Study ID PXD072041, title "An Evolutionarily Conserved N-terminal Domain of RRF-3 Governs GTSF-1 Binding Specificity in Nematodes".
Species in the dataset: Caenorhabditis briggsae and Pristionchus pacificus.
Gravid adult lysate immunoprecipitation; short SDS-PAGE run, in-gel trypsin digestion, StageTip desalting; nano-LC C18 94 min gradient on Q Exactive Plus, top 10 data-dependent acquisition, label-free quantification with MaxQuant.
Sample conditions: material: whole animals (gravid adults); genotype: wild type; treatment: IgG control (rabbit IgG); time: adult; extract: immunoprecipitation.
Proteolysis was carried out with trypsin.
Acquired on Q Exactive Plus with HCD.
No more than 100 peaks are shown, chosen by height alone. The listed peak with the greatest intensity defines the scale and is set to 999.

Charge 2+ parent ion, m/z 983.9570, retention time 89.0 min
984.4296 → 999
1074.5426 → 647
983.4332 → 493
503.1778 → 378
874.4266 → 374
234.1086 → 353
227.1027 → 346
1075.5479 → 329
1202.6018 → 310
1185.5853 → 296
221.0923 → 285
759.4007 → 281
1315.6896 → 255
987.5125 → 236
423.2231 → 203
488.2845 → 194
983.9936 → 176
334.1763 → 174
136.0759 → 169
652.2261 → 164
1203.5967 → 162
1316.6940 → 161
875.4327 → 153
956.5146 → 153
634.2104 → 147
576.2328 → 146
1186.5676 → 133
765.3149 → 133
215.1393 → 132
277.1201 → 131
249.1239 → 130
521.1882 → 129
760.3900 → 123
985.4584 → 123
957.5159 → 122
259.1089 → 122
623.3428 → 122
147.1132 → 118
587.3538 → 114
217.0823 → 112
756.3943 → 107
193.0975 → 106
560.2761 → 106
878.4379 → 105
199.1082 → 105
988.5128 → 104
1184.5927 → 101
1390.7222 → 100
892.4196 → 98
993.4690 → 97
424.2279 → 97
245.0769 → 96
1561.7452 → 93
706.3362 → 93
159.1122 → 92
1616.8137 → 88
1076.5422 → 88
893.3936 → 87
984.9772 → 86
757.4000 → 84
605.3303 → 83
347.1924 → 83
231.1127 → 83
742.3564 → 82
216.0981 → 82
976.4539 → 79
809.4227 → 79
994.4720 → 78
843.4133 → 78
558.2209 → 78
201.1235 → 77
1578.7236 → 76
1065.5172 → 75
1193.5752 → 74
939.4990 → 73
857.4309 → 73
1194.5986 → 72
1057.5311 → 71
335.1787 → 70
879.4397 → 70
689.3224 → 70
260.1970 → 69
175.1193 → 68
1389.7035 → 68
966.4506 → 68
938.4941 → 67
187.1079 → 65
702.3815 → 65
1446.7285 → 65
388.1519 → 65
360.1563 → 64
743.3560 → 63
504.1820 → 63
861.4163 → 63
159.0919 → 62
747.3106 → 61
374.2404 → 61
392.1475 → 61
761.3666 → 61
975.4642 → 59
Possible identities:
* EFEDMLQSLDGDVNNLK: very high
Precursor error: +0.2 ppm
Intensity explained: 43%
Cleavages seen: 15 of 16
From protein: Vab-10 (WBGene00097822, A0A2A6BT21)
Location: 1629-1645
Measured neutral mass: 1965.899 Da
Order not fixed by the main ion series: E1-F2
Peaks accounted for: 147.11 [y1], 260.20 [y2], 374.24 [y3], 488.28 [y4], 587.35 [y5], 702.38 [y6], 759.40 [y7], 874.43 [y8], 987.51 [y9], 1074.54 [y10], 1202.60 [y11], 1315.69 [y12], 1446.73 [y13], 1561.75 [y14], 277.12 [b2], 521.19 [b4], 652.23 [b5], 765.31 [b6], 1184.59 [y11-H2O], 1185.59 [y11-NH3], 259.11 [b2-H2O], 388.15 [b3-H2O], 503.18 [b4-H2O], 747.31 [b6-H2O], 249.12 [a2], 201.12 [internal SL], 216.10 [internal QS], 217.08 [internal ED-CO], 245.08 [internal ED], 392.15 [internal FED], 504.18 [b4-H2O iso1], 875.43 [y8 iso1], 988.51 [y9 iso1], 1075.55 [y10 iso1], 1076.54 [y10 iso2], 1203.60 [y11 iso1], 1316.69 [y12 iso1]